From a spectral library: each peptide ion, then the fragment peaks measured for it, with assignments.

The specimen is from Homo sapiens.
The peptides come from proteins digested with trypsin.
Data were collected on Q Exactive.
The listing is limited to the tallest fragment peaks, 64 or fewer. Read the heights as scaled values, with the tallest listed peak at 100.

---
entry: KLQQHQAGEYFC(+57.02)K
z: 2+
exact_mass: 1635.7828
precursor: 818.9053
productMz: [101.072,101.108,110.072,113.072,120.082,127.087,129.066,129.103,130.087,133.044,136.076,143.082,145.098,146.093,147.113,155.082,165.103,171.077,175.120,187.072,188.104,193.098,195.114,212.140,216.135,221.141,240.099,242.151,249.099,257.125,258.110,266.127,272.108,289.134,290.118,307.145,308.108,325.224,350.136,352.237,370.247,377.158,394.184,452.455,454.214,505.215,510.767,578.302,583.786,617.278,635.366,679.355,689.301,690.398,763.426,803.339,874.386,985.408,1002.432,1020.526,1029.494,1139.494,1183.587,1330.648]
intensity: [13.53,13.93,31.71,4.67,44.85,15.11,7.95,84.08,24.63,27.88,65.23,15.87,10.38,4.85,28.88,15.10,14.47,41.09,8.78,10.83,9.41,22.03,13.11,10.85,7.35,7.85,9.26,12.50,11.36,8.22,16.05,16.26,8.80,15.53,11.89,100.00,10.75,7.98,6.84,4.71,10.62,11.31,11.74,11.05,29.59,9.65,22.09,10.32,8.54,14.48,13.95,20.17,8.13,16.33,6.65,9.78,13.95,8.50,7.76,16.25,12.84,9.44,13.42,9.19]
assignment: ["imm. Q","a1","imm. H",null,"imm. F",null,"AG internal","y1-H2O","y1-NH3","imm. C(cam)","imm. Y",null,null,null,"y1",null,null,null,null,"GE internal",null,null,null,null,null,null,"AGE-H2O internal","LQ internal",null,"QQ internal","AGE internal","QH internal",null,"y2-H2O","y2-NH3","y2","FC(+57.02) internal",null,"GEY internal","b3-H2O","b3",null,"QQH internal",null,"y3",null,"b9 2+",null,"b10-NH3 2+","y4","b5",null,"y11-H2O 2+",null,"b6","y6","y7","y8-NH3","y8","b9",null,"y9","b10",null]
Probability: 99%